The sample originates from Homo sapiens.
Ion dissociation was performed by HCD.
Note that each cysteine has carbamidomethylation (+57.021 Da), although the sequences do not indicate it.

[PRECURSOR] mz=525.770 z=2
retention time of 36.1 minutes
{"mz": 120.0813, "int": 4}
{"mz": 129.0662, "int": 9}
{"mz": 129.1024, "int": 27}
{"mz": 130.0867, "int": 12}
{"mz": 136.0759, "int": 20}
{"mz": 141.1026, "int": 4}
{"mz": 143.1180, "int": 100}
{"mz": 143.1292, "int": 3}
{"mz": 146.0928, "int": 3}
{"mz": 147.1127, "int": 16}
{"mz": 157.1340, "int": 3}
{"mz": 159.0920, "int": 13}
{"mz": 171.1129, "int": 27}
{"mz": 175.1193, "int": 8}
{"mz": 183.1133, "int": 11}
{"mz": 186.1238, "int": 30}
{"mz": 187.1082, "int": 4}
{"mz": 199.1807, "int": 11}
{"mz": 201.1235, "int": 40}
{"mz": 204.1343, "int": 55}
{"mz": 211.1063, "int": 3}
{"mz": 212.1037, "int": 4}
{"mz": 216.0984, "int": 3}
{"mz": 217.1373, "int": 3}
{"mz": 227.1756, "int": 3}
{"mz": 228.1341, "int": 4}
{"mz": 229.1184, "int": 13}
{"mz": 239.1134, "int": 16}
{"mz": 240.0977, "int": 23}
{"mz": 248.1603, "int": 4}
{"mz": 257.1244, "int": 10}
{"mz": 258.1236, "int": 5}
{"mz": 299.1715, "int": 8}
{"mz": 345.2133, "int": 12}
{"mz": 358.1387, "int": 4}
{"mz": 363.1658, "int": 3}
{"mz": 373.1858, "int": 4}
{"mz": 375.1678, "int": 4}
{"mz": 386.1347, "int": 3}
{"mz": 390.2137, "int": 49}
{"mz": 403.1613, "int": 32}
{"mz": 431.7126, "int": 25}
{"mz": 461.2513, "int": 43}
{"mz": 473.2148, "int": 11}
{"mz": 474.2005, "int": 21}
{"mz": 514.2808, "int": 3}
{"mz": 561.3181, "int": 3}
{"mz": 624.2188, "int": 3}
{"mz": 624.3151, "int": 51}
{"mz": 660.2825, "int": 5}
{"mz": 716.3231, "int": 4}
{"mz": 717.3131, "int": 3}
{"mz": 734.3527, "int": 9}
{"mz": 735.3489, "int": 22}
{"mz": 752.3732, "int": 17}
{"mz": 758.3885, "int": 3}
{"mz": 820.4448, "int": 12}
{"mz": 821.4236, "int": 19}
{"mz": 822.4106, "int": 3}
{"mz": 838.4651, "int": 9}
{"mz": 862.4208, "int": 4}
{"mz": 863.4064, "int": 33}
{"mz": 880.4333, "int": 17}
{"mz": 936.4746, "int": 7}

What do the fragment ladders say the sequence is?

Neutral precursor mass: 1049.525 Da, from m/z 525.770 at charge 2+.

y series | from C-terminus | start H2O + H+ (19.018):
y1 147.1127: +128.0949 = K
y2 204.1343: +57.0216 = G
y3 390.2137: +186.0794 = W
y4 461.2513: +71.0376 = A
y5 624.3151: +163.0638 = Y
y6 752.3732: +128.0581 = Q
y7 880.4333: +128.0601 = Q
How far from the last y ion to MH+? 170.10 = a gap that fits A + V, or G + L/I (order open)

b ladder from the N-terminus, baseline proton = 1.007:
b2 171.1129: +170.1056 = a gap that fits A + V, or G + L/I (order open)
b3 299.1715: +128.0586 = Q

Result: {170.1056}QQYAWGK, incomplete where a mass is shown.

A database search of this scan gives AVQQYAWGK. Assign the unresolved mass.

170.1056: AV, 170.106 by calculation
The whole peptide comes to 1049.529 Da, against 1049.525 measured.

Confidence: very likely
Peaks accounted for: 143.1180 is a_2; 204.1343 is y_2; 624.3151 is y_5; 390.2137 is y_3; 461.2513 is y_4; 863.4064 is y_7-17; 186.1238 is y_2-18; 129.1024 is y_1-18; 171.1129 is b_2; 735.3489 is y_6-17; 136.0759 is imm. Y; 880.4333 is y_7; 752.3732 is y_6; 147.1127 is y_1; 159.0920 is imm. W; 130.0867 is y_1-17; 257.1244 is internal QQ; 299.1715 is b_3; 258.1236 is internal AW; 228.1341 is internal VQ; 187.1082 is y_2-17; 373.1858 is y_3-17; 363.1658 is internal QYA